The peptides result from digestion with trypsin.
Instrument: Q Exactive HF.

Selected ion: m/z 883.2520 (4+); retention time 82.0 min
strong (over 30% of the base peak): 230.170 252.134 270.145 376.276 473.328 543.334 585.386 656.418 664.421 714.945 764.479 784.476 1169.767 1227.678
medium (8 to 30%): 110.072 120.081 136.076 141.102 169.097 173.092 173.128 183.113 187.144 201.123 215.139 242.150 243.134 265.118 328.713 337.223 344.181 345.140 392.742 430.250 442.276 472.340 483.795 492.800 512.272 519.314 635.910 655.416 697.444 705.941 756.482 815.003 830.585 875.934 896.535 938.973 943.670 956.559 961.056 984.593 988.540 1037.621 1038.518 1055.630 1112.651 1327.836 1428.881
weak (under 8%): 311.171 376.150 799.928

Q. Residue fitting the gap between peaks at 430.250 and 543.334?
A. The two peaks differ by 113.084; this matches leucine or isoleucine (L/I), residue mass 113.084.

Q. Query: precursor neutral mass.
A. The value is 3528.979 Da, the product of (m/z − 1.00728) and 4.

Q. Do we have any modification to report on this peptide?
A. Yes, specifically a TMT 6/10/11-plex tag on the N-terminus, a TMT 6/10/11-plex tag on K25 and a TMT 6/10/11-plex tag on K27.

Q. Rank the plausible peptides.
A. [TMT6plex]-AELIQVTAGDPATLEYTVTGTPELK[TMT6plex]PK[TMT6plex], near certain

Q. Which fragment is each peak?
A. 376.276: y1; 473.328: y2; 830.585: y3; 943.670: y4; 472.340: y4(2+); 1169.767: y6; 585.386: y6(2+); 635.910: y7(2+); 1327.836: y8; 664.421: y8(2+); 1428.881: y9; 714.945: y9(2+); 764.479: y10(2+); 815.003: y11(2+); 896.535: y12(2+); 961.056: y13(2+); 430.250: b2; 543.334: b3; 656.418: b4; 784.476: b5; 984.593: b7; 1055.630: b8; 1112.651: b9; 1227.678: b10; 655.416: y8-H2O(2+); 705.941: y9-H2O(2+); 1037.621: b8-H2O; 756.482: a5; 141.102: int PA-CO; 169.097: int PA; 173.092: int TA; 173.128: int VT-CO; 183.113: int VT-H2O; 187.144: int TL-CO; 201.123: int VT; 215.139: int TL; 242.150: int IQ; 243.134: int EL; 252.134: int PAT-H2O; 265.118: int YT; 270.145: int PAT; 344.181: int TLE; 345.140: int TAGD; 512.272: int PATLE; 697.444: int PELK[TMT6plex]; 136.076: Imm-Y; 230.170: cleaved tag